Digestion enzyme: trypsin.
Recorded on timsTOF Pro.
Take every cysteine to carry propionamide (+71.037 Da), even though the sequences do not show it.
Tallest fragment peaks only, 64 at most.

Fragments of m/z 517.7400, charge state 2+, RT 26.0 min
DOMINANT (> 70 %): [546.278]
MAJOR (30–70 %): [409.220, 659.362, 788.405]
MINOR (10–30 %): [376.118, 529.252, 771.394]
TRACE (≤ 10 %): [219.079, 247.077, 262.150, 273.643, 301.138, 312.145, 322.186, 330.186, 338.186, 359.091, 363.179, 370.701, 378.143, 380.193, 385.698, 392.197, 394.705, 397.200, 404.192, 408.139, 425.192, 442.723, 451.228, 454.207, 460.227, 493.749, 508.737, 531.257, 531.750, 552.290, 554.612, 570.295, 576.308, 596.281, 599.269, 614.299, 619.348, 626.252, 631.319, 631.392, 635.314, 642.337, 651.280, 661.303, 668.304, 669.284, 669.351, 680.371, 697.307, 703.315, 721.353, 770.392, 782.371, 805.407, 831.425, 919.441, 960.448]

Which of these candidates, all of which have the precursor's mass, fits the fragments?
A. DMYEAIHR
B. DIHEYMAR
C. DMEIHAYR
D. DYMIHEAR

C, peptide DMEIHAYR. b and y ion matches: 5 for A, 2 for B, 14 for C and 2 for D.

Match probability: 0.99
Interpreted peaks: {"a2": 219.079, "b2": 247.077, "y4++": 273.643, "internal IHA": 322.186, "y5++": 330.186, "y2": 338.186, "b3": 376.118, "internal EIH": 380.193, "y6-H2O++": 385.698, "y3-NH3": 392.197, "y6++": 394.705, "y3": 409.220, "y7-H2O++": 451.228, "y7++": 460.227, "precursor-H2O++": 508.737, "y4-NH3": 529.252, "y4": 546.278, "b5": 626.252, "y5-NH3": 642.337, "y5": 659.362, "b6": 697.307, "y6-H2O": 770.392, "y6": 788.405, "y7": 919.441}